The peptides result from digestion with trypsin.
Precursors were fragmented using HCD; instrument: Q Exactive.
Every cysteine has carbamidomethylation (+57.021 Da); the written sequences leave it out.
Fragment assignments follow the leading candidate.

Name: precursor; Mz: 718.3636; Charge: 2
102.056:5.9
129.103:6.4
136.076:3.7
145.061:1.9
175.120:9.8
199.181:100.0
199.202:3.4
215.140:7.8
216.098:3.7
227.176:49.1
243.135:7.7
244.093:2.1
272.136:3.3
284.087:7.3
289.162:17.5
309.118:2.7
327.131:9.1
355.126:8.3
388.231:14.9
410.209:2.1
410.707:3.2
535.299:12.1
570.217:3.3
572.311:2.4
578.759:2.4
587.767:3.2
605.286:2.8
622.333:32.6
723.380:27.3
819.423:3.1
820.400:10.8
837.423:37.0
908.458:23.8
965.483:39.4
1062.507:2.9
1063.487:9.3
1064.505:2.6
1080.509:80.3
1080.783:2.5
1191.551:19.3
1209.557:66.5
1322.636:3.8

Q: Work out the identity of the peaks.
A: 175.120 -> y1 | 289.162 -> y2 | 388.231 -> y3 | 535.299 -> y4 | 622.333 -> y5 | 723.380 -> y6 | 837.423 -> y7 | 908.458 -> y8 | 965.483 -> y9 | 1080.509 -> y10 | 1209.557 -> y11 | 605.286 -> y11++ | 1322.636 -> y12 | 227.176 -> b2 | 272.136 -> y2-NH3 | 820.400 -> y7-NH3 | 410.209 -> y7-H2O++ | 1062.507 -> y10-H2O | 1063.487 -> y10-NH3 | 1191.551 -> y11-H2O | 199.181 -> a2 | 215.140 -> internal LE-CO | 216.098 -> internal NT | 243.135 -> internal LE | 244.093 -> internal N[Deamidated]GA | 102.056 -> imm(E)

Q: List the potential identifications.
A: LLEN[Deamidated]GANTSFVNR 0.99

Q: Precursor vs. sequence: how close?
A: theoretical_mz=718.3624; error=+1.6 ppm.